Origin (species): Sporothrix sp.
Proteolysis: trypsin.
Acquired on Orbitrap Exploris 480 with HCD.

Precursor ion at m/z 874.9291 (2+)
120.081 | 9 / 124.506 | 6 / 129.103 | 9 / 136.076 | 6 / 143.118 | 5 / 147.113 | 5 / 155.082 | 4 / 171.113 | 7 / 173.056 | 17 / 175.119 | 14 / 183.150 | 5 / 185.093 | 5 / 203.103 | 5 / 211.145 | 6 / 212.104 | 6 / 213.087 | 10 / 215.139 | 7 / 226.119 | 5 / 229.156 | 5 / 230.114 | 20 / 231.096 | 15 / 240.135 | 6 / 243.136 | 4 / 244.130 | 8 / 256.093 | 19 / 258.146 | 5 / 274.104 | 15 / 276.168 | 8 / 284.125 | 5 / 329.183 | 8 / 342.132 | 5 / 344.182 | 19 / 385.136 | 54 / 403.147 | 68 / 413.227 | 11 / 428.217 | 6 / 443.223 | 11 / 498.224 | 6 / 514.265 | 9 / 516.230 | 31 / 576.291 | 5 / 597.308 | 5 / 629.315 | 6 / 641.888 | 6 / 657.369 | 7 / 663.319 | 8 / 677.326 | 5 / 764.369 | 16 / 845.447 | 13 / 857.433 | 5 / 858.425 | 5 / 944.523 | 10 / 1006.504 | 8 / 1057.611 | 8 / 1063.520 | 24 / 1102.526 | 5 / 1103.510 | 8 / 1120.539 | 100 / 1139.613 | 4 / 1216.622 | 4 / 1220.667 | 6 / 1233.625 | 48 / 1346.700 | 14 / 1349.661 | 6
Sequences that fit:
- [Carbamyl]-ETELLGGELTSYHTR - 90%
Chemical formula: C74H117N21O28
Theoretical neutral mass: 1747.8377 Da
Mass error: +3.4 ppm
Explained intensity: 71%
Bond coverage: 13 of 14
Measured neutral mass: 1747.844 Da
Residues the ladder does not order: E8-L9
Marked peaks: 1120.539 y(10), 403.147 b(3), 385.136 b(3)-18, 1233.625 y(11), 516.230 b(4), 1063.520 y(9), 344.182 int TEL, 256.093 b(2)-18, 173.056 b(1), 764.369 y(6), 274.104 b(2), 231.096 int TE, 175.119 y(1), 1346.700 y(12), 413.227 y(3), 213.087 int TE-18, 1006.504 y(8), 663.319 y(5), 1103.510 y(10)-17, 276.168 y(2), 171.113 int LG, 215.139 int LT, 498.224 b(4)-18, 629.315 b(5), 136.076 Imm-Y, 1102.526 y(10)-18, 576.291 y(4), 143.118 int LG-28, 203.103 int TE-28, 243.136 int EL